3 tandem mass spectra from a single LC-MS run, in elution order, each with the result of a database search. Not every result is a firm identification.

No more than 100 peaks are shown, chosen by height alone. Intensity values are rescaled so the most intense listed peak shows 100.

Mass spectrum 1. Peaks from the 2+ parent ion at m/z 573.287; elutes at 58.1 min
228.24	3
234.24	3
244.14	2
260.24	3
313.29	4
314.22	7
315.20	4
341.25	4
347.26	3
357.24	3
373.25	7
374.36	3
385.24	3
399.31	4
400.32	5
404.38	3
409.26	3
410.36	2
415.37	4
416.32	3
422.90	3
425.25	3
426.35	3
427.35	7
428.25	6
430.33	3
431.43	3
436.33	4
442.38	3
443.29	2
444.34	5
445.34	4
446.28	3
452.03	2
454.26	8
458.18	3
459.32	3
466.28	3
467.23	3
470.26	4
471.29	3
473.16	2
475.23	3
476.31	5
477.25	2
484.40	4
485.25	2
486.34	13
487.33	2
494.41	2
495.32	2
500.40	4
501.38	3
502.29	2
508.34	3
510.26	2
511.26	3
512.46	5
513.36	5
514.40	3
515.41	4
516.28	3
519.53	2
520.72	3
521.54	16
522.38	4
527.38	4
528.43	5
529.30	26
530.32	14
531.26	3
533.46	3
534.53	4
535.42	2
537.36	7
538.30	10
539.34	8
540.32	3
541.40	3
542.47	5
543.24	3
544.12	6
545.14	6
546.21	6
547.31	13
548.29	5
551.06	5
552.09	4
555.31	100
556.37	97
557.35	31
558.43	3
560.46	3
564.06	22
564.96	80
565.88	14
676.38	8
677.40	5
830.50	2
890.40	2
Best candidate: ATSDTLESPPK 99%
Marked peaks: 244.14 [y2], 341.25 [y3], 458.18 [b5-H2O], 564.06 [precursor-H2O^2]

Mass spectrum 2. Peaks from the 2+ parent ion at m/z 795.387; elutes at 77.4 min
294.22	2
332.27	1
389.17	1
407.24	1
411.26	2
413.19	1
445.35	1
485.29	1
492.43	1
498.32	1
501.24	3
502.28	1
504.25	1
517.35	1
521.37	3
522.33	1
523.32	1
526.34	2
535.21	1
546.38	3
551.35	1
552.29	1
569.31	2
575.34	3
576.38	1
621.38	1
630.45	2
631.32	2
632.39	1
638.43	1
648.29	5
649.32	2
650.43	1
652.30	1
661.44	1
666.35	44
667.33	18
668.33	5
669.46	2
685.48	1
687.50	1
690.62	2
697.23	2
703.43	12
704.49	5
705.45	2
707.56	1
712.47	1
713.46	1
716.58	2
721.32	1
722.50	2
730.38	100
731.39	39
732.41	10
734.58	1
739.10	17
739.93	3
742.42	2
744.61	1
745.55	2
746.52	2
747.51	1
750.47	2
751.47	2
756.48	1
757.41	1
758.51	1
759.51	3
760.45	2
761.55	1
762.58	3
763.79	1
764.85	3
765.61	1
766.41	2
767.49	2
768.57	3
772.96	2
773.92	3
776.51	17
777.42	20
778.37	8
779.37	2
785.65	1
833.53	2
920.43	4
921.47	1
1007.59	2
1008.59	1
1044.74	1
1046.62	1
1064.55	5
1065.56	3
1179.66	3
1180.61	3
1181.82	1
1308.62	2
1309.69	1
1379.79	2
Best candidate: WSDQLSGFSLHANK 60%
Marked peaks: 630.45 [b5]

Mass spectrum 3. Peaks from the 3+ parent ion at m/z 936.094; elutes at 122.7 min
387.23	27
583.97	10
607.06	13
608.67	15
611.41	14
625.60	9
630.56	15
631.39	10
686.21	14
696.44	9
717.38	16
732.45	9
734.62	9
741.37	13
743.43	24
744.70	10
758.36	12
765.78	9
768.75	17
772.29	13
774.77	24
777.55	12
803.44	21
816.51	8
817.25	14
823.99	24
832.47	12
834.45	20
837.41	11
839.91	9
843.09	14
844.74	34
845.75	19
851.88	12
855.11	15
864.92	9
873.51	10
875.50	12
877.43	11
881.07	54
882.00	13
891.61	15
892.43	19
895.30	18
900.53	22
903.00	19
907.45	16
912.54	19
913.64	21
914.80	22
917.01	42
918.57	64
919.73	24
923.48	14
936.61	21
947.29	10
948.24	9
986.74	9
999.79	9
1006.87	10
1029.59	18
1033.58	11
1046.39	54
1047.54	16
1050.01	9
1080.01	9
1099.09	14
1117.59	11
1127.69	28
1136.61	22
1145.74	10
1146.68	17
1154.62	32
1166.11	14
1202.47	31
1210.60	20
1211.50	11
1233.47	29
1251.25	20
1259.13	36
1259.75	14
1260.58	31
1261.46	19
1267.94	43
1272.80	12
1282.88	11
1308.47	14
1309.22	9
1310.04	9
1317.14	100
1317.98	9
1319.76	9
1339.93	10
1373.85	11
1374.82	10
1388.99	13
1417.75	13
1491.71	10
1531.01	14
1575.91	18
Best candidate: NNDPEM[+15.9949]TEVNVNNSDC[+57.0215]ITNEILVR 90%
Marked peaks: 387.23 [y3], 611.41 [y5-H2O], 717.38 [y12^2], 743.43 [y6], 823.99 [y14^2], 881.07 [y15^2], 947.29 [b8], 1046.39 [b9], 1047.54 [b9 13C], 1117.59 [y9], 1210.60 [b21^2], 1319.76 [y11]

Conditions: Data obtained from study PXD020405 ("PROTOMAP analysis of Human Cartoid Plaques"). Source organism: Homo sapiens. Sample conditions: material: carotid atherosclerotic plaque tissue; clinical group: carotid atherosclerosis; method: SDS-PAGE in-gel tryptic digest, label-free LC-MS/MS; fraction: gel band 6. Cleavage enzyme: trypsin. How were the ions fragmented? By CID. Fragment masses are of low resolution, good to about 0.5 m/z.